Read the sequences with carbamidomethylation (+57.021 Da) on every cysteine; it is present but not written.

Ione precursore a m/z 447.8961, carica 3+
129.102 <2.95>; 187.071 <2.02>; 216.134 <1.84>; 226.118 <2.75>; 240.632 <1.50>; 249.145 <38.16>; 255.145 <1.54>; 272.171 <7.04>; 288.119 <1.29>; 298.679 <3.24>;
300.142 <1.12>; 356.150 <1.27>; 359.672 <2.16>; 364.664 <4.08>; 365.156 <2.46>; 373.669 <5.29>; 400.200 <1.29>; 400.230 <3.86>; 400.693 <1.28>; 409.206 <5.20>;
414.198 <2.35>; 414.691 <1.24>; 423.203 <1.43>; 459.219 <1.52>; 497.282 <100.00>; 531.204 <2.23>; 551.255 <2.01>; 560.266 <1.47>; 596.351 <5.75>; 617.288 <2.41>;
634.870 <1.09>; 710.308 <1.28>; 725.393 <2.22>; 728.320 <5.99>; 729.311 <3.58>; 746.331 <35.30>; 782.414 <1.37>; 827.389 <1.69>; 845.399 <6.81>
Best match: SKDQTGEVPQPR (almost certain)
Modifications: none; Monoisotopic mass: 1340.6684 Da; Precursor error: -1.5 ppm; Intensity explained: 91%; Stretches of unproven order: S1-K2, D3-Q4, P11-R12
Fragment matches:
187.071	int(GE)
216.134	b2+
226.118	int(PQ)
240.632	y4-NH3++
249.145	y4++
255.145	y2-NH3+
272.171	y2+
288.119	int(TGE)
298.679	y5++
300.142	b6-H2O++
364.664	b7-H2O++
365.156	b7-NH3++
373.669	b7++
400.230	y3+
414.198	b8-H2O++
414.691	b8-NH3++
423.203	b8++
459.219	b4+
497.282	y4+
560.266	b5+
596.351	y5+
617.288	b6+
725.393	y6+
728.320	b7-H2O+
746.331	b7+
782.414	y7+
827.389	b8-H2O+
845.399	b8+

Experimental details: The sample: run type: standard. Frag. method: HCD. Origin: chemical peptide synthesis.